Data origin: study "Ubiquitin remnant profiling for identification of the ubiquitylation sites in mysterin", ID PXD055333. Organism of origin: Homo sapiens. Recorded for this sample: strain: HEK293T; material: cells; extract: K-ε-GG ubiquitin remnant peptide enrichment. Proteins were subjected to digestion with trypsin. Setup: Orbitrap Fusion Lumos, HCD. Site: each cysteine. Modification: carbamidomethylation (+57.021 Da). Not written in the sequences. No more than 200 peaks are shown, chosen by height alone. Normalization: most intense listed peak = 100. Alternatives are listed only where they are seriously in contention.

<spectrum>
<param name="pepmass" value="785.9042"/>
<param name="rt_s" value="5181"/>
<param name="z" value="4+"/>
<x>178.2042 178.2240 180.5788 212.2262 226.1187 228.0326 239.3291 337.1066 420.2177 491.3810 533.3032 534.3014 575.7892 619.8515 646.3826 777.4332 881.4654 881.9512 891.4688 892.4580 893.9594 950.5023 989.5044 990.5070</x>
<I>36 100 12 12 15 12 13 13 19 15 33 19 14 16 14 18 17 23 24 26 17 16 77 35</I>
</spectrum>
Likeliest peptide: GTLK(gg)GHNGWVTQIATTPQFPDMILSASR - about even, 60%
Interpreted peaks: {"226.1187": "internal PQ", "420.2177": "y4", "533.3032": "y5", "534.3014": "y5 isotope", "646.3826": "y6", "777.4332": "y7", "881.4654": "b16-H2O^2+", "881.9512": "b16-NH3^2+", "892.4580": "y8", "989.5044": "y9", "990.5070": "y9 isotope"}